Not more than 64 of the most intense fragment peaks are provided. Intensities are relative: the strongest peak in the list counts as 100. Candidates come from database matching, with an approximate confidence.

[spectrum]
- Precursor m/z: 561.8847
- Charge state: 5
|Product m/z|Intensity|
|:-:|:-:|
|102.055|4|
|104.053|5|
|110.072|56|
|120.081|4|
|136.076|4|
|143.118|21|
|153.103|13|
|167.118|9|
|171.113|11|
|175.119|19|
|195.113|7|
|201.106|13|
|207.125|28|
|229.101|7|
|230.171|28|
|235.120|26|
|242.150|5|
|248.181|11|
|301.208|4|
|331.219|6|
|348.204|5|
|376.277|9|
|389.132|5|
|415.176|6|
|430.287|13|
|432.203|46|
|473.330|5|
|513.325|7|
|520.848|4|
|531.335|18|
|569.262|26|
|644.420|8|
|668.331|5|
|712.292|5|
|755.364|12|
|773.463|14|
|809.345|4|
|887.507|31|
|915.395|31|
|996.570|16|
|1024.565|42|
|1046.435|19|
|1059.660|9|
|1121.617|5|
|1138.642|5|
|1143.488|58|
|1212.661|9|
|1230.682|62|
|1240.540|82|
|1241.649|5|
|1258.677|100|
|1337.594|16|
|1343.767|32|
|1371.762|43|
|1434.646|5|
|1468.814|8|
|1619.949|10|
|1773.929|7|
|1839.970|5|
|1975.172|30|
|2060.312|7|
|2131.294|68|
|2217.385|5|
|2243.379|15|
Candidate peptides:
1) [TMT6plex]-TVTIENHPHLPPPPMC[Carbamidomethyl]SVHPC[Carbamidomethyl]R: 99%
Error: -0.2 ppm
Share of listed intensity explained: 78%
Bonds covered: 20 of 21
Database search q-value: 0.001
Protein match: Ubiquitin-like-conjugating enzyme ATG3 (ATG3, Q9NT62)
Neutral mass: 2804.387 Da
Order not fixed by the main ion series: P20-C21
Interpreted peaks:
mz,ion
175.119,y1 +R
432.203,y3 +PC[Carbamidomethyl]
569.262,y4 +H
668.331,y5 +V
755.364,y6 +S
915.395,y7 +C[Carbamidomethyl]
1046.435,y8 +M
1143.488,y9 +P
1240.540,y10 +P
1337.594,y11 +P
1434.646,y12 +P
331.219,b1 +[TMT6plex]-T
430.287,b2 +V
531.335,b3 +T
644.420,b4 +I
773.463,b5 +E
887.507,b6 +N
1024.565,b7 +H
1121.617,b8 +P
1258.677,b9 +H
1371.762,b10 +L
1468.814,b11 +P
415.176,y3-NH3
513.325,b3-H2O
1241.649,b9-NH3
996.570,a7
1230.682,a9
1343.767,a10
167.118,int. PP-CO
195.113,int. PP
201.106,int. PM-CO
207.125,int. HP-CO
229.101,int. PM
235.120,int. HP
348.204,int. PHL
389.132,int. PMC[Carbamidomethyl]
712.292,int. PMC[Carbamidomethyl]SVH
102.055,E immonium
104.053,M immonium
110.072,H immonium
230.171,intact tag

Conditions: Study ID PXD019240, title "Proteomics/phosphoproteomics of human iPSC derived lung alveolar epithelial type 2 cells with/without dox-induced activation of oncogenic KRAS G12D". Sample origin: Homo sapiens. Conditions of this sample: strain: iPSC line with NKX2-1 GFP and SFTPC tdTomato reporters; material: iPSC-derived alveolar epithelial type 2 cells; genotype: doxycycline-inducible KRAS G12D in AAVS1; extract: whole proteome; tmt mix: doxycycline vs vehicle. Cleaved with trypsin. Instrument of acquisition: Q Exactive HF-X. The software merged each recognised isotope cluster into one peak at charge 1.